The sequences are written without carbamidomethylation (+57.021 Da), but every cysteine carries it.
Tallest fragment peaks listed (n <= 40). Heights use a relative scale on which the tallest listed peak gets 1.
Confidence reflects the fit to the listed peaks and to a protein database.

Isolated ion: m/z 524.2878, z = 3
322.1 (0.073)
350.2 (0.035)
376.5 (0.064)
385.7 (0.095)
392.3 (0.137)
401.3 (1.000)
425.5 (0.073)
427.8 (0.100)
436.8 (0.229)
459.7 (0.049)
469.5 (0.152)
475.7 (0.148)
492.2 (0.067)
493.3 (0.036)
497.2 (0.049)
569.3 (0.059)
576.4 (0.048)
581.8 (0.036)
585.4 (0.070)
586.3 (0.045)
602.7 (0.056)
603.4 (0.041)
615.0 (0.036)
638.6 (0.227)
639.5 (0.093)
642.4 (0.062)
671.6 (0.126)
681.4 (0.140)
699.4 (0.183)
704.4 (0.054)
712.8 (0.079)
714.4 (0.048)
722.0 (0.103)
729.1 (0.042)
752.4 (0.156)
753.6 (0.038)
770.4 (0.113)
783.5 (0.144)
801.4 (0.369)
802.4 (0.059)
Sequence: GASWLALAPTDEIVK [secure]
Modifications: none | Calculated monoisotopic mass: 1569.8403 Da | Share of listed intensity explained: 64% | Backbone bonds with an ion: 5 of 14 | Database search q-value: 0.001
Peak assignments: 350.2 b7++, 385.7 b8++, 392.3 y7-H2O++, 401.3 y7++, 427.8 y8-H2O++, 436.8 y8++, 475.7 b10-H2O++, 497.2 b5-H2O+, 603.4 y5+, 681.4 b7-H2O+, 699.4 b7+, 704.4 y6+, 722.0 y13++, 752.4 b8-H2O+, 753.6 b8-H2O+ isotope, 770.4 b8+, 801.4 y7+, 802.4 y7+ isotope

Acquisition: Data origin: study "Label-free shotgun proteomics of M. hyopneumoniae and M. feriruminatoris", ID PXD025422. Species in the dataset: Mesomycoplasma hyopneumoniae 232 and Mycoplasma feriruminatoris. Conditions of this sample: strain: 232; material: cells; medium: Hayflick medium without glucose with 0.5% sodium pyruvate; time: 48 h growth. For digestion, trypsin was used. These are CID spectra acquired on LTQ Orbitrap Velos. Fragments were measured at unit resolution, so match them within 0.5 m/z.